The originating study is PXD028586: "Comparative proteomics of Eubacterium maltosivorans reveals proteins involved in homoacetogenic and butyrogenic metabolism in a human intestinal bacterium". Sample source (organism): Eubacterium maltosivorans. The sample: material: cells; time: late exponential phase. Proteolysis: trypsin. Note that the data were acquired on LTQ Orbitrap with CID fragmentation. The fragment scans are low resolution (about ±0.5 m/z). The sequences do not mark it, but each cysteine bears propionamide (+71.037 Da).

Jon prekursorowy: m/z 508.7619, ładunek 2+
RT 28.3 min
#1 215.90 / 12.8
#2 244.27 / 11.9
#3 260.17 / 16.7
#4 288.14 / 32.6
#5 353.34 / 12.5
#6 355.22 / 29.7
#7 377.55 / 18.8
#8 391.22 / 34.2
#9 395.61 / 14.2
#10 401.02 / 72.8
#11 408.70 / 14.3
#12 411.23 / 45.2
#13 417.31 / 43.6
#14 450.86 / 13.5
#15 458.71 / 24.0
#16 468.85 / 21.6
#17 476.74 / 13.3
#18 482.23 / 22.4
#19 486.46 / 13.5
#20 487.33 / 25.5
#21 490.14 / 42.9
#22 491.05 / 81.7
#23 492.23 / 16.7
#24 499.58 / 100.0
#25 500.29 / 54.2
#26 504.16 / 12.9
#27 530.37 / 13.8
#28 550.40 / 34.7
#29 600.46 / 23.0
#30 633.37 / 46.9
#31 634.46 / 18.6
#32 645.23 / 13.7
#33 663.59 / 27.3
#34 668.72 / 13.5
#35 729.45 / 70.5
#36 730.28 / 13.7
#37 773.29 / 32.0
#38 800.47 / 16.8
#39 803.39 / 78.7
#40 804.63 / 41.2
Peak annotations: y4^2 at 215.90 | y2 at 244.27 | a2 at 260.17 | b2 at 288.14 | y3-H2O at 355.22 | b3 at 417.31 | y5 at 487.33 | precursor-H2O^2 at 499.58 | b4 at 530.37 | y6 at 600.46 | y7 at 729.45 | y7 13C at 730.28 | b7 at 773.29
Putative peptide: CLEIGGEPK
Est. probability: 95%
Modifications: only the fixed ones; Explained intensity: 34%; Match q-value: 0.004; Protein match: Desulfoferrodoxin (CPZ25_009605, A0A2A5TCM8); Residues: 92-100